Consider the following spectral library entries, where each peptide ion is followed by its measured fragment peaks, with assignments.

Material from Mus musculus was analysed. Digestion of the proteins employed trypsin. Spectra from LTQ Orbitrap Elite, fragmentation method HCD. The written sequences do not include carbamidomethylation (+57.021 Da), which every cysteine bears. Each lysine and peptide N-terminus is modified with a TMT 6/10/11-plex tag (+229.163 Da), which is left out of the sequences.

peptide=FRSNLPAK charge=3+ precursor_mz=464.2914
110.071=0.07
112.087=0.08 imm. R-NH3
120.081=0.06 imm. F
141.103=0.06
175.119=0.28
176.160=0.07
188.161=0.06
218.151=0.10
222.157=0.05
230.170=0.80 whole tag
267.173=0.12 b2(2+)
272.687=0.10 y3(2+)
296.693=0.10
308.195=0.25
324.206=0.08
330.272=0.06
345.199=0.06
353.714=0.24
367.711=0.22 b4(2+)
376.277=0.36 y1
377.239=0.10 b1
386.235=0.09
394.268=0.08
410.255=0.61
447.314=0.60 y2
449.289=0.06
457.951=0.07
472.778=0.06 b6(2+)
492.298=0.06
516.315=0.15 b2-NH3
517.307=0.15
543.364=0.05
544.367=1.00 y3
575.352=0.07
581.351=0.09
586.371=0.07
594.862=0.08
595.873=0.07
603.345=0.21 b3-NH3
607.862=0.09
608.366=0.09
608.861=0.10
615.869=0.06
616.372=0.11
616.871=0.36
617.373=0.41
657.452=0.07 y4
689.393=0.21
706.423=0.05 a4
717.389=0.51 b4-NH3
734.419=0.13 b4
802.476=0.09
819.506=0.23 a5
830.479=0.10 b5-NH3
847.500=0.07 b5
858.514=0.05
987.585=0.06
1057.582=0.09
1058.606=0.06
1074.611=0.19
1076.606=0.15
1077.624=0.08
1080.624=0.09
1082.613=0.08
Match confidence: 99%

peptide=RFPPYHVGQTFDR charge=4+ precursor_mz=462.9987
101.071=0.04 imm. Q
110.071=1.00 imm. H
112.087=0.04 imm. R-NH3
115.087=0.02
116.071=0.03
120.081=0.16 imm. F
136.076=0.05 imm. Y
158.093=0.05 y1-NH3
169.061=0.01
175.119=0.22 y1
186.088=0.04 internal GQ
193.640=0.05 b1(2+)
209.140=0.02 internal HV-CO
221.129=0.06 internal TF-CO
223.652=0.02
230.171=0.10 whole tag
237.135=0.01 internal HV
248.182=0.05
249.125=0.02 internal TF
253.177=0.04
263.104=0.02 internal FD
267.174=0.02 b2(2+)
269.125=0.02 internal GQT-H2O
270.108=0.01
273.119=0.06 y2-NH3
287.136=0.02 internal GQT
290.147=0.05 y2
307.187=0.01 b3-NH3(2+)
315.701=0.14 b3(2+)
333.863=0.04
344.250=0.03
350.230=0.09
364.227=0.21 b4(2+)
369.246=0.03
376.277=0.02
386.272=0.04 b1
420.188=0.03 y3-NH3
431.762=0.42
437.216=0.08 y3
445.759=0.21 b5(2+)
458.799=0.06
488.318=0.01
492.785=0.01
500.291=0.14
514.289=0.10 b6(2+)
516.315=0.10 b2-NH3
533.340=0.02 b2
538.264=0.09 y4
563.821=0.01 b7(2+)
616.377=0.01
616.869=0.02
649.295=0.04 y5-NH3
658.357=0.01
666.325=0.03 y5
688.308=0.02
706.313=0.04 y6-NH3
723.345=0.18 y6
727.455=0.01 b4
822.414=0.03 y7
845.492=0.02
862.517=0.12 a5
873.482=0.02 b5-NH3
874.475=0.01
890.511=0.09 b5
Match confidence: 99%